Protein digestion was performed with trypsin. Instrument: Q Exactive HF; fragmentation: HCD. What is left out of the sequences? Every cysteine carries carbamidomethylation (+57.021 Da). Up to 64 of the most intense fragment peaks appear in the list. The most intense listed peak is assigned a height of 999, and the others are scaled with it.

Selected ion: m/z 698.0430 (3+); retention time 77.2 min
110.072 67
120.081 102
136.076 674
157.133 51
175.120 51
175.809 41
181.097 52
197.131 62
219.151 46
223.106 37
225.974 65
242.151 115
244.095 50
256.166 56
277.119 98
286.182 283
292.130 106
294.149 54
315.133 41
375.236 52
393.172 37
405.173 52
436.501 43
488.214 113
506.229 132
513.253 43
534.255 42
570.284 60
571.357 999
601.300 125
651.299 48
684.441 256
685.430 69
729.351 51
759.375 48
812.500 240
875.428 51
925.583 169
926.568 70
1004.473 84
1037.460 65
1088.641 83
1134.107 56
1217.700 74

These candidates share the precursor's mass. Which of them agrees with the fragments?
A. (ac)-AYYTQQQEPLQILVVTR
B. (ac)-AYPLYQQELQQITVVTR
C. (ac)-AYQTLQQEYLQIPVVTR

Which one? C, (ac)-AYQTLQQEYLQIPVVTR. Matching the b and y ions to the spectrum gives 3 for A, 3 for B and 14 for C.

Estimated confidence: near certain, 99%
Explained peaks:
Imm-Y 136.08
y1+ 175.12
internal PV 197.13
internal LQ 242.15
b2+ 277.12
y5++ 286.18
internal YQ 292.13
y3+ 375.24
b3+ 405.17
b4-H2O+ 488.21
b4+ 506.23
internal QEYL 534.26
y5+ 571.36
b5-H2O+ 601.30
y6+ 684.44
b6-H2O+ 729.35
y7+ 812.50
b7+ 875.43
y8+ 925.58
b8+ 1004.47
y9+ 1088.64
y10+ 1217.70